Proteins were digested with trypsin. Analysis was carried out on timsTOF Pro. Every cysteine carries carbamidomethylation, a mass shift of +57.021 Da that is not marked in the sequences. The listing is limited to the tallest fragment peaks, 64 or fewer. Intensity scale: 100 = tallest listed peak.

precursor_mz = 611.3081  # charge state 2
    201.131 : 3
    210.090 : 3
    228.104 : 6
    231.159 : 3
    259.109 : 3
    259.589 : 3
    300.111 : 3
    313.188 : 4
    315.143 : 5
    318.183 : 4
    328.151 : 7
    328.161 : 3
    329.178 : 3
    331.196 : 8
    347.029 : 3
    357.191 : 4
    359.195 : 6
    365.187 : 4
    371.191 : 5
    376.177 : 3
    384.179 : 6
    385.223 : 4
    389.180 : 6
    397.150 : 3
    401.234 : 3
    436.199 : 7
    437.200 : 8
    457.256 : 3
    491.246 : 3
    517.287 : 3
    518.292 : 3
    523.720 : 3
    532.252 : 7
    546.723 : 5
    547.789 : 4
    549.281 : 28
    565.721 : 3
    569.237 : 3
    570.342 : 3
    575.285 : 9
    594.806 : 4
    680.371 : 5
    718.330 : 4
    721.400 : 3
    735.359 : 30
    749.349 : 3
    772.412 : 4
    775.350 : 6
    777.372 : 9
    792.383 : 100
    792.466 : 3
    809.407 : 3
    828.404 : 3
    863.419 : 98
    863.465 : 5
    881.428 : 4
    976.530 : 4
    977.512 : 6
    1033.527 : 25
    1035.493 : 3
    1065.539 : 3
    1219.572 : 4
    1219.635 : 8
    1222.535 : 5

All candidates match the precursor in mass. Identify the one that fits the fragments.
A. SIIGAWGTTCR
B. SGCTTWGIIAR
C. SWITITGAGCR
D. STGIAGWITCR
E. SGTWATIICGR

STGIAGWITCR, listed as D. Match counts for b and y ions: 1 for A, 0 for B, 0 for C, 7 for D and 0 for E.

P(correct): 0.99
Fragment assignments: 436.20 y3; 549.28 y4; 735.36 y5; 792.38 y6; 863.42 y7; 1033.53 y9; 359.20 b4; 532.25 y4-NH3; 718.33 y5-NH3; 775.35 y6-NH3; 331.20 a4; 315.14 int. AGW; 357.19 int. GWI